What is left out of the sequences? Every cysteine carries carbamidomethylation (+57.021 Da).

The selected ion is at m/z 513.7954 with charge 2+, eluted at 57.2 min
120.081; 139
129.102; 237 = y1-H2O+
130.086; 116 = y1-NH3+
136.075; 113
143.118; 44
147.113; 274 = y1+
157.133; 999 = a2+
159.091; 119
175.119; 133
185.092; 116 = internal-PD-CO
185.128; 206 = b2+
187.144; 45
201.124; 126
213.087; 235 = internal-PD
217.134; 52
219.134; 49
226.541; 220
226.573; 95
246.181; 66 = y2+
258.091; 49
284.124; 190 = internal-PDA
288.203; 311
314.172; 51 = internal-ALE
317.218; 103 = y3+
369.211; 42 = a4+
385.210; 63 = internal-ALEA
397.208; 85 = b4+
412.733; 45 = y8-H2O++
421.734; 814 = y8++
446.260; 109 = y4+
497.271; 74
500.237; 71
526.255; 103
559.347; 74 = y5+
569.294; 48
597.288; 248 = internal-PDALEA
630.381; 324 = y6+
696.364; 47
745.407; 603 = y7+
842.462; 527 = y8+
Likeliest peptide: AIPDALEAVK
P(correct): 99%
Could also be: none in contention
PTMs: none | Molecular formula: C46H79N11O15 | Calculated mass: 1025.5757 Da | Share of listed intensity explained: 75% | Bond coverage: 8 of 9 | Protein's organism: Fervidobacterium pennivorans | Cleavage: one end was not made by the enzyme | Order not fixed by the main ion series: A1-I2

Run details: The sample was prepared from Fervidobacterium pennivorans DSM 9078. The digest was prepared with trypsin. Analysis was carried out on Orbitrap Exploris 480.